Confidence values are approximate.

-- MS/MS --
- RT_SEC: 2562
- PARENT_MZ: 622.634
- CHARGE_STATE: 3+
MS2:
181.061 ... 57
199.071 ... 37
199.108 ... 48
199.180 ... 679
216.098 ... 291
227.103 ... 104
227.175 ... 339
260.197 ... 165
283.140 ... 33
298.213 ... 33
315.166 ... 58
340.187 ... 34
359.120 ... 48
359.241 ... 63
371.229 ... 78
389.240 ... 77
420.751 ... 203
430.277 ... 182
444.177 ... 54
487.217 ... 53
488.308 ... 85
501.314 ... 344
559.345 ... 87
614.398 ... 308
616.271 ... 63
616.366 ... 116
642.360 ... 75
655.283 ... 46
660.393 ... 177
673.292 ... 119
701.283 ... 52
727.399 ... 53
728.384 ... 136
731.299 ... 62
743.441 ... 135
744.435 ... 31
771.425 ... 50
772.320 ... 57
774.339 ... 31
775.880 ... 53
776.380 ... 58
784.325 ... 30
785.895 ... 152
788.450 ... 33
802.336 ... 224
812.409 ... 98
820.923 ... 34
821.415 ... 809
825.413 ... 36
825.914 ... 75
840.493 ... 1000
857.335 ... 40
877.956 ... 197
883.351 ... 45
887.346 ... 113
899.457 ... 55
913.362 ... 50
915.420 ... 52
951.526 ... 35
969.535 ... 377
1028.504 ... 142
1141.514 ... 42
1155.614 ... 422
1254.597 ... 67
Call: SQVFSTAADFQTAVEIK and an aluminium ion in place of three protons (+23.958 Da), position not fixed by the fragments
Probability correct: 40%
Not ruled out: anything else, 60%
Measured neutral mass: 1864.880 Da
Explained peaks:
b(2)-NH3	199.071
b(2)	216.098
y(2)	260.197
b(3)	315.166
y(3)-H2O	371.229
y(3)	389.240
y(4)	488.308
y(5)	559.345
y(6)	660.393
y(7)-NH3	771.425
y(7)	788.450
b(9)-H2O	913.362

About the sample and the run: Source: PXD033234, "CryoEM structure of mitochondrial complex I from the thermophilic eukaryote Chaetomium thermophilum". The sample is from Thermochaetoides thermophila. Experimental condition: material: purified mitochondrial complex I. Protein cleavage by trypsin. Measured on Orbitrap Fusion Lumos (HCD).